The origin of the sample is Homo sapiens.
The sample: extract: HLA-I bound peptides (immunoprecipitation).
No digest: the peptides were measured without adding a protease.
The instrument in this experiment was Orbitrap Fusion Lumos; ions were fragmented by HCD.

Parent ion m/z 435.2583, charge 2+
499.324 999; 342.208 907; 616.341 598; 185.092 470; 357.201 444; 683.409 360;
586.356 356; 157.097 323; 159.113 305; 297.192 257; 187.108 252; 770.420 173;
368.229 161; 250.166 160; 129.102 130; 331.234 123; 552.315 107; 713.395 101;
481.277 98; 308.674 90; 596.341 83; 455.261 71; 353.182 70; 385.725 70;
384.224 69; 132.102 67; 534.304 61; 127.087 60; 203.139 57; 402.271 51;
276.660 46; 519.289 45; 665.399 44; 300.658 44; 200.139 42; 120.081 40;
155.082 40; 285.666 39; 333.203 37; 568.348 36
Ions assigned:
- y_1+, 132.102
- int SP-CO, 157.097
- a_2+, 159.113
- int SP, 185.092
- b_2+, 187.108
- int AK, 200.139
- y_2+, 203.139
- y_5++, 250.166
- int PAK, 297.192
- y_3+, 331.234
- y_7-H2O++, 333.203
- y_7++, 342.208
- b_4-H2O+, 353.182
- int PAKA, 368.229
- int SPAK, 384.224
- y_8++, 385.725
- y_4+, 402.271
- int PSPAK, 481.277
- y_5+, 499.324
- int PSPAKA, 552.315
- y_6-H2O+, 568.348
- y_6+, 586.356
- y_7-H2O+, 665.399
- y_7+, 683.409
Peptide: VSPSPAKAL
ID confidence: 99%
Lower-ranked matches: none found
Formula: C39H68N10O12; Matched intensity: 72%; Backbone bonds with an ion: 8 of 8; Source protein: Retinol dehydrogenase 16 (RDH16, O75452); Residues: 309-317; Residues whose order the peaks leave open: none